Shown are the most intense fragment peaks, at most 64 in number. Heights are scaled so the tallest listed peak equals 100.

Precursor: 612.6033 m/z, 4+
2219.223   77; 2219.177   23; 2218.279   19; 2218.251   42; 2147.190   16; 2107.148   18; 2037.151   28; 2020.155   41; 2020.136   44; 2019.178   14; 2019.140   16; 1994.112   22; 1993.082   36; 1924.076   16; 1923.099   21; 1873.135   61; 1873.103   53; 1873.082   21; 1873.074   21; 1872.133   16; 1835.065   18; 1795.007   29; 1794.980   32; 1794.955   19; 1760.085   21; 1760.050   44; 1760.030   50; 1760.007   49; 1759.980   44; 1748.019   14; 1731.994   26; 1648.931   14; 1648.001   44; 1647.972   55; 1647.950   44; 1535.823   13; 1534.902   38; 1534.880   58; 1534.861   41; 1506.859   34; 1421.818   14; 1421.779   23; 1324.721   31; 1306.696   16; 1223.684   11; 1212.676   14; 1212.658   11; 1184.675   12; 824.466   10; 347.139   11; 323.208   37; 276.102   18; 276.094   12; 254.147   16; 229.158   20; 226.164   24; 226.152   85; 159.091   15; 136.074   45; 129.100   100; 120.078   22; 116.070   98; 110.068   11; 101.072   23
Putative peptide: PKPPKPVSKMRMATPLLM[+15.9949]QALP (confidence 0.30) / PKPPKPVSKMRM[+15.9949]ATPLLMQALP (confidence 0.30) / PKPPKPVSKM[+15.9949]RMATPLLMQALP (confidence 0.30)
From protein: HLA class II histocompatibility antigen gamma chain (CD74, P04233)
Position in protein: 98-119
Organism: Homo sapiens
Assignments for the first candidate:
- 116.070: y1
- 226.152: b2
- 2219.223: b20
- 1760.007: b16
- 2020.136: b18
- 323.208: b3
- 1731.994: a16
- 101.072: immonium Q
- 1873.082: b17
- 229.158: y2
- 2107.148: y19-H2O
- 347.139: internal M[+15.9949]QA

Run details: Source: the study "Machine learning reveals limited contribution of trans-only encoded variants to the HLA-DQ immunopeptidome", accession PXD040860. Organism(s): Homo sapiens. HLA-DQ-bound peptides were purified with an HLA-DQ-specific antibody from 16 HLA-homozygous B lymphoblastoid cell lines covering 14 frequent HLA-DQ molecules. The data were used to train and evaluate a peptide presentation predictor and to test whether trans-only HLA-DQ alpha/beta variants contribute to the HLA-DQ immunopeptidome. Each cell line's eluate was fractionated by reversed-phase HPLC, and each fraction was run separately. Sample conditions: run type: fraction series; strain: IHW09023; material: HLA-homozygous B lymphoblastoid cells; medium: RPMI with 15% fetal bovine serum and sodium pyruvate; extract: HLA-DQ-bound peptides (SPVL3 antibody affinity eluate); fraction: RP-HPLC fraction 24. Protease: none. Instrument = TripleTOF 5600.